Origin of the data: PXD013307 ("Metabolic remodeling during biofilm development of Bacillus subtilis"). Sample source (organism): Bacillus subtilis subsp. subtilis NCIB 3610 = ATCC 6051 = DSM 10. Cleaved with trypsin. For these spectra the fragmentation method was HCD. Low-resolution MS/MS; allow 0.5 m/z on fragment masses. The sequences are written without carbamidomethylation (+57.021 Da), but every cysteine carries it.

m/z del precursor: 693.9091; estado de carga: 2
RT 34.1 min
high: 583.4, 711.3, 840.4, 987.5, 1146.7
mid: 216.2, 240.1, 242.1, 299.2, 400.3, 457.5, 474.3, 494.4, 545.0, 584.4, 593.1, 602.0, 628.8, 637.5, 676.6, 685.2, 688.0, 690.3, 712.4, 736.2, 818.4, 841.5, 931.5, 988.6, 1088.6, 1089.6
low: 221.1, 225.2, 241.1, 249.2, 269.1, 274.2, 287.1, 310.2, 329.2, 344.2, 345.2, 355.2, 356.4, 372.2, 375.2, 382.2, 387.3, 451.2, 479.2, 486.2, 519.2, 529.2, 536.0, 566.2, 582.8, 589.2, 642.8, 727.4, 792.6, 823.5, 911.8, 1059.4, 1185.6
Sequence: LANTFEKPVLVR - almost certain, 99%
Formula: C64H107N17O17
Theoretical neutral mass: 1385.8031 Da
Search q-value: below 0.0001
Source protein: Oligopeptide transport ATP-binding protein OppD (oppD, P24136)
Protein positions: 344-355
Protein's organism: Bacillus subtilis
Observed mass: 1385.804 Da
Marked peaks: 583.4 y5, 840.4 y7, 987.5 y8, 711.3 y6, 602.0 y10²⁺, 637.5 y11²⁺, 584.4 y5 13C, 545.0 y9²⁺, 1088.6 y9, 988.6 y8 13C, 841.5 y7 13C, 299.2 b3, 712.4 y6 13C, 400.3 b4, 494.4 y8²⁺, 1089.6 y9 13C, 382.2 b4-H2O, 387.3 y3, 566.2 y5-NH3, 274.2 y2, 529.2 b5-H2O, 451.2 b8²⁺, 823.5 y7-NH3, 486.2 y4, 1185.6 y10-NH3, 372.2 a4, 519.2 a5